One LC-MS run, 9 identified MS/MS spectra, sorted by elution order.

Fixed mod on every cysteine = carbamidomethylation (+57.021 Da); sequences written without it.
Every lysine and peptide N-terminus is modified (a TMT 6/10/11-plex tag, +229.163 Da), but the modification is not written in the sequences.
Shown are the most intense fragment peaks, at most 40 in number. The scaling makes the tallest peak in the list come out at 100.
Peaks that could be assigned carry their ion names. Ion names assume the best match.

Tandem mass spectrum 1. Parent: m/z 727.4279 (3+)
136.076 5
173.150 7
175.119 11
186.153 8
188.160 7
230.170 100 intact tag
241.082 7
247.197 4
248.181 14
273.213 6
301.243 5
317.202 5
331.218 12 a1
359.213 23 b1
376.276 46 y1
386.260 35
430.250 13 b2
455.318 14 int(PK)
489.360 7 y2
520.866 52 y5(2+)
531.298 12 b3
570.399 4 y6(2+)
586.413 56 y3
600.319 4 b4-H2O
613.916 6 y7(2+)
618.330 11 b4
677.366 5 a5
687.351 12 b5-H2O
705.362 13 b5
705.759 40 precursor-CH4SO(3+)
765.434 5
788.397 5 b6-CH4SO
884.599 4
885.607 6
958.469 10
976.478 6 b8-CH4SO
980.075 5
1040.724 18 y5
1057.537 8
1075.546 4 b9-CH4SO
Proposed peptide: EATSSM(ox)TSVPKPLK at M+1
Match probability: 99%
PTMs: oxidation on M6; Formula: C87[13C]12H170N19[15N]3O29S

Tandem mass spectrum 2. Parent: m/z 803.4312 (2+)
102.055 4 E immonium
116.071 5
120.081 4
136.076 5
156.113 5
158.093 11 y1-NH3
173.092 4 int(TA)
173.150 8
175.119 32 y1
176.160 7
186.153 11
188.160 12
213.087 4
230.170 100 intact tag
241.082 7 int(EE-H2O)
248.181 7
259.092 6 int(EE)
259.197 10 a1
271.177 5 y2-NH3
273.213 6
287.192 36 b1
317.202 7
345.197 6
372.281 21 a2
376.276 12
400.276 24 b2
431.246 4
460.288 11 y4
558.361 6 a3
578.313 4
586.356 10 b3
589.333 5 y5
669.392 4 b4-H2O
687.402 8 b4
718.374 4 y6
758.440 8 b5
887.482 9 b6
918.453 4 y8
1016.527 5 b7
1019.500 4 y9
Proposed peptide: GLWTAEEETALR at M+1
Match probability: 99%
PTMs: only the fixed ones; Formula: C68[13C]4H114N17[15N]O23

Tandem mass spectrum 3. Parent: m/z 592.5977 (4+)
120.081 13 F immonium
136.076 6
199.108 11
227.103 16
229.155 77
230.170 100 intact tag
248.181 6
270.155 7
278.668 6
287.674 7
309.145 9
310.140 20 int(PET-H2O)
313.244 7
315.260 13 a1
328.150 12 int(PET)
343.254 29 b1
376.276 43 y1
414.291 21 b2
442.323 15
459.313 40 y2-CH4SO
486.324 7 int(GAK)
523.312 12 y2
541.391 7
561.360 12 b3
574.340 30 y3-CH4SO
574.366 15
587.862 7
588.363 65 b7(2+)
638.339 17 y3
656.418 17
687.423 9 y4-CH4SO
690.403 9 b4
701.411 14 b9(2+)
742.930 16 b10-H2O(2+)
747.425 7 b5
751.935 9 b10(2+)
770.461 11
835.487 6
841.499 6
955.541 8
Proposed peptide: IAFEGAKPETIIDM(ox)K at M+1
Match probability: 99%
PTMs: oxidation on M14; Formula: C99[13C]12H183N20[15N]3O30S

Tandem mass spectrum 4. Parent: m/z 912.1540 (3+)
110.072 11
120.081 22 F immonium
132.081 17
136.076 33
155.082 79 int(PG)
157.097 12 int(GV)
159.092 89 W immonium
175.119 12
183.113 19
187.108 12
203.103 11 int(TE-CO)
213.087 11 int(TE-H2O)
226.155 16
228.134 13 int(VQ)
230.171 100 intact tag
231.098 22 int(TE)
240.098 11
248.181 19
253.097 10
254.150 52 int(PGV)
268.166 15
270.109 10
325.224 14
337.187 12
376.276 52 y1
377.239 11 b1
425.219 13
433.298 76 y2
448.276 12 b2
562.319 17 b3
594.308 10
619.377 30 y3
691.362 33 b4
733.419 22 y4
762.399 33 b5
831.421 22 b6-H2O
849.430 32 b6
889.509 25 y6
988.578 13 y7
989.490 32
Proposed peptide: FANEASWTEVQPGVVGVNWGK at M+1
Match probability: 99%
PTMs: only the fixed ones; Formula: C120[13C]8H191N29[15N]2O35; From protein: Uncharacterized protein (EMIHUDRAFT_439283, R1B3G3)

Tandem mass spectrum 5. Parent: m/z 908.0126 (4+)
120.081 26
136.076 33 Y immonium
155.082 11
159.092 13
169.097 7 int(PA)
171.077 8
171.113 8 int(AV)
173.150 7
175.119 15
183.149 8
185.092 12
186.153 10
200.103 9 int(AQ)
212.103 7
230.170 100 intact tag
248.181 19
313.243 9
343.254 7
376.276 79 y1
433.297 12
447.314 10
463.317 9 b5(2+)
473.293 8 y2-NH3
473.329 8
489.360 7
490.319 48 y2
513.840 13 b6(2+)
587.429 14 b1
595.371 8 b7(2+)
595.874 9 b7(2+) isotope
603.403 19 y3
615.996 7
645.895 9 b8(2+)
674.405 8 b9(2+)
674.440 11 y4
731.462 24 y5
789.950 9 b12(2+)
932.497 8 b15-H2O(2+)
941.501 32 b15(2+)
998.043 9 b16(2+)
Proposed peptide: KPAVATYTGSGSSTDIVVASAQAYLGAINK at M+1
Match probability: 90%
PTMs: only the fixed ones; Formula: C153[13C]12H270N37[15N]3O50; From protein: 2-isopropylmalate synthase (EHUX00137_LOCUS31974, A0A7S3T5N4)

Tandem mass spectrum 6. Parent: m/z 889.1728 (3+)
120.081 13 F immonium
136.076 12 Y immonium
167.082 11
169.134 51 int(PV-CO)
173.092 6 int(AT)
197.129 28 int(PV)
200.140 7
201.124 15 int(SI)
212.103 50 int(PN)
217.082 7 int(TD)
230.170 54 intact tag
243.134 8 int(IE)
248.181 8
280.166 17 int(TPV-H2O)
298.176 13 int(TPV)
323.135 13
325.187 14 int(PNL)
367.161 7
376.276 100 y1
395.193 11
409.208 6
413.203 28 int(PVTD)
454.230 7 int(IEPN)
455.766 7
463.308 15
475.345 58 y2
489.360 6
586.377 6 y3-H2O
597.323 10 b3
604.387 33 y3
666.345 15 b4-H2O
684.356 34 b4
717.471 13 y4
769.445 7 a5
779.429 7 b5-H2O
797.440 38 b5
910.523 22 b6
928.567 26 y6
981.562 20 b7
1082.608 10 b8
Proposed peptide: FGYSILATPVTDIEPNLEVK at M+1
Match probability: 99%
PTMs: only the fixed ones; Formula: C118[13C]8H200N24[15N]2O36; From protein: SPFH domain-containing protein (EMIHUDRAFT_363433, R1DHQ1)

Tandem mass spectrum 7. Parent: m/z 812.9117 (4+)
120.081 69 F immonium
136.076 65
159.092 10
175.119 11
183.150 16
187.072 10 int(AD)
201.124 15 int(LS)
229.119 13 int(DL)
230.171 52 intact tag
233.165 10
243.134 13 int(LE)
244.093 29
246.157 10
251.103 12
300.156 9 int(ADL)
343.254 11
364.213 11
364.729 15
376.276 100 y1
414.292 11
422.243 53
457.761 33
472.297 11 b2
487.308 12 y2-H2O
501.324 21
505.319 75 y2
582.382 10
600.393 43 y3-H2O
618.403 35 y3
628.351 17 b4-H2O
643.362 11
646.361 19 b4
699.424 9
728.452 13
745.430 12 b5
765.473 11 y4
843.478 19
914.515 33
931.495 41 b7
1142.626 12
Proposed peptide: ELSSVADLEAFM(ox)DDNDASVVGAFLEK at M+2
Match probability: 90%
PTMs: oxidation on M12; Formula: C136[13C]8H226N30[15N]2O50S; From protein: protein disulfide-isomerase (EMIHUDRAFT_461019, R1E380)

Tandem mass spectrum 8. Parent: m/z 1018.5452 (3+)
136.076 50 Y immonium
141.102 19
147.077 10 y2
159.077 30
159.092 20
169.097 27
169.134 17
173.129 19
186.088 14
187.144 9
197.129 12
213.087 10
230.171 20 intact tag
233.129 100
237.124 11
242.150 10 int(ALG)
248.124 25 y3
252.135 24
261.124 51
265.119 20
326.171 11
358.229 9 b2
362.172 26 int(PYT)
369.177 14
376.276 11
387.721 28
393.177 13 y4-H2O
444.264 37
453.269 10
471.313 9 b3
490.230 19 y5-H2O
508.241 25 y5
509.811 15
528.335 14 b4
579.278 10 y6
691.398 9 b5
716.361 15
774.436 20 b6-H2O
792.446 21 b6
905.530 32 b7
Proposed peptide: GALGYTIIVAANADEPATLQYIAPYTGA
Match probability: 90%
PTMs: only the fixed ones; Formula: C137[13C]4H218N31[15N]O43; From protein: ATP synthase subunit alpha, chloroplastic (atpA, Q4G397)

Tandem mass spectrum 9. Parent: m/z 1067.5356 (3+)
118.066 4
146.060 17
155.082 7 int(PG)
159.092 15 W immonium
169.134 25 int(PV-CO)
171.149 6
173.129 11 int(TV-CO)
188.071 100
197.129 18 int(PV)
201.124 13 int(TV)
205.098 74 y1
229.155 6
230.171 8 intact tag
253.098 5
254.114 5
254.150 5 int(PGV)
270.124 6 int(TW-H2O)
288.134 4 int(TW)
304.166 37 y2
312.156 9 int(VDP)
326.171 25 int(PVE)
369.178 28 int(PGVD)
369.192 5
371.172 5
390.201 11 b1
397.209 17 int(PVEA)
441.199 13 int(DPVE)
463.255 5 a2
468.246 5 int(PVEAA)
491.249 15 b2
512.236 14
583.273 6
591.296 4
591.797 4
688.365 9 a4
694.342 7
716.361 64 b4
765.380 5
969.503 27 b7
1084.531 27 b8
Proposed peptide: CTPQPGVDPVEAAAALAGESSTATWTVVW
Match probability: 90%
PTMs: only the fixed ones; Formula: C139[13C]4H219N34[15N]O46S; From protein: Ribulose bisphosphate carboxylase large chain (rbcL, Q4G3F4)

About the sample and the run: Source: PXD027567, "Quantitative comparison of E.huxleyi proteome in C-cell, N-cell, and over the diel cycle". Organism of origin: Emiliania huxleyi. The protease used was trypsin. Acquisition: HCD on Q Exactive HF.